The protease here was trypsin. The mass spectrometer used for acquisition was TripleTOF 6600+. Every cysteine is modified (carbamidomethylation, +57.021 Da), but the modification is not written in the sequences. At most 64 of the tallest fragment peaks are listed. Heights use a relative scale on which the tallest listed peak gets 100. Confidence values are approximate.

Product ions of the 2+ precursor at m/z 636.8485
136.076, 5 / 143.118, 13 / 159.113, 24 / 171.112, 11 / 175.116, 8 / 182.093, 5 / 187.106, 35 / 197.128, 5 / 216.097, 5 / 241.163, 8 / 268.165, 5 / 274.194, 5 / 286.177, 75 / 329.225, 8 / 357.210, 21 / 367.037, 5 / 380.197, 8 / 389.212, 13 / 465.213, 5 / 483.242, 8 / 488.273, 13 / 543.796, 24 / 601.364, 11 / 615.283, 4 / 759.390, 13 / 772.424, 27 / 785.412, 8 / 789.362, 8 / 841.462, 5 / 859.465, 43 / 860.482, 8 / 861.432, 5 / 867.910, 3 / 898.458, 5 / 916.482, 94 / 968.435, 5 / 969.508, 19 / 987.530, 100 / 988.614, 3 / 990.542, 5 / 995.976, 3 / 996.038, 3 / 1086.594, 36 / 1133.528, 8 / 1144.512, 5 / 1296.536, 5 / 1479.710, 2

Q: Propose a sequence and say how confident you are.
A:
1) SVVAGSGNIVDVR (0.99)

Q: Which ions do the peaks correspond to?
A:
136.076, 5 unassigned / 143.118, 13 int(VA-CO) / 159.113, 24 a2 / 171.112, 11 int(VA) / 175.116, 8 y1 / 182.093, 5 unassigned / 187.106, 35 b2 / 197.128, 5 unassigned / 216.097, 5 int(AGS) / 241.163, 8 unassigned / 268.165, 5 b3-H2O / 274.194, 5 unassigned / 286.177, 75 b3 / 329.225, 8 unassigned / 357.210, 21 b4 / 367.037, 5 unassigned / 380.197, 8 unassigned / 389.212, 13 y3 / 465.213, 5 unassigned / 483.242, 8 unassigned / 488.273, 13 unassigned / 543.796, 24 y11²⁺ / 601.364, 11 y5 / 615.283, 4 unassigned / 759.390, 13 unassigned / 772.424, 27 y7 / 785.412, 8 b9 / 789.362, 8 unassigned / 841.462, 5 y8-H2O / 859.465, 43 y8 / 860.482, 8 unassigned / 861.432, 5 unassigned / 867.910, 3 unassigned / 898.458, 5 y9-H2O / 916.482, 94 y9 / 968.435, 5 unassigned / 969.508, 19 y10-H2O / 987.530, 100 y10 / 988.614, 3 unassigned / 990.542, 5 unassigned / 995.976, 3 unassigned / 996.038, 3 unassigned / 1086.594, 36 y11 / 1133.528, 8 unassigned / 1144.512, 5 unassigned / 1296.536, 5 unassigned / 1479.710, 2 unassigned

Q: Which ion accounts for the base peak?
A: Assignment for m/z 987.530: y10, i.e. the last 10 residues (AGSGNIVDVR), charge 1+.

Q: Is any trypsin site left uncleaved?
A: No, none.

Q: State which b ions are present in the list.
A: b2, b3, b4 and b9.